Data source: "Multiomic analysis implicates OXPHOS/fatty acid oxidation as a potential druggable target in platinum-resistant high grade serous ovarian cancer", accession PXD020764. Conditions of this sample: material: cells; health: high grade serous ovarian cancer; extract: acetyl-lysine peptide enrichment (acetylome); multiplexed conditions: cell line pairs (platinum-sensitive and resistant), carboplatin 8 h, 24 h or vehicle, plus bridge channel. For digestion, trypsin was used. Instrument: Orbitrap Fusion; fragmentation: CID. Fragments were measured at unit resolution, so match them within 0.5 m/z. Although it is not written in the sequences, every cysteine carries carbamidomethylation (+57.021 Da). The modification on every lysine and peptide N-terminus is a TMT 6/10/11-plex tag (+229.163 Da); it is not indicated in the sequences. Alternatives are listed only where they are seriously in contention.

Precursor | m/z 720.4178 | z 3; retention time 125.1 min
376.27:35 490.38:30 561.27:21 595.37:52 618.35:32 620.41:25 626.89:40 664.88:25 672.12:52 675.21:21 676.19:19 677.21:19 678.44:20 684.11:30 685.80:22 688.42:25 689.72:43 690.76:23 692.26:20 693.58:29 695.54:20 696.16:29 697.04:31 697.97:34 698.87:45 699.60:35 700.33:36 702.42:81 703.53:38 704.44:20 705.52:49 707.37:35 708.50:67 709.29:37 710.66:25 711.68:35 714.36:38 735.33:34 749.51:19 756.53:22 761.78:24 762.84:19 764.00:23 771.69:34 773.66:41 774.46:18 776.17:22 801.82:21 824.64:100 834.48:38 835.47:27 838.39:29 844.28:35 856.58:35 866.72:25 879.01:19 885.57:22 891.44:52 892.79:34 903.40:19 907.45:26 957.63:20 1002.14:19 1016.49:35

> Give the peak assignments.
  376.27 y1
  490.38 y2
  618.35 y3
  856.58 y5
  957.63 y6
  702.42 y9++
  756.53 b5
  903.40 b6
  1016.49 b7
  771.69 b11++
  892.79 b13++
  838.39 y5-H2O
  885.57 b6-H2O
  714.36 parent-H2O+++

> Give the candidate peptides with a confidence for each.
VQVLSFLWTHTQNK
Confidence: confident

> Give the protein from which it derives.
Focadhesin (FOCAD, Q5VW36), residues 689 to 702.

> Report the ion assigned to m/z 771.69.
Identity of m/z 771.69: b11++ - the first 11 residues (VQVLSFLWTHT), charge 2+.

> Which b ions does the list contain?
b5, b6, b7, b11 and b13.

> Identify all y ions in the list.
y1, y2, y3, y5, y6 and y9.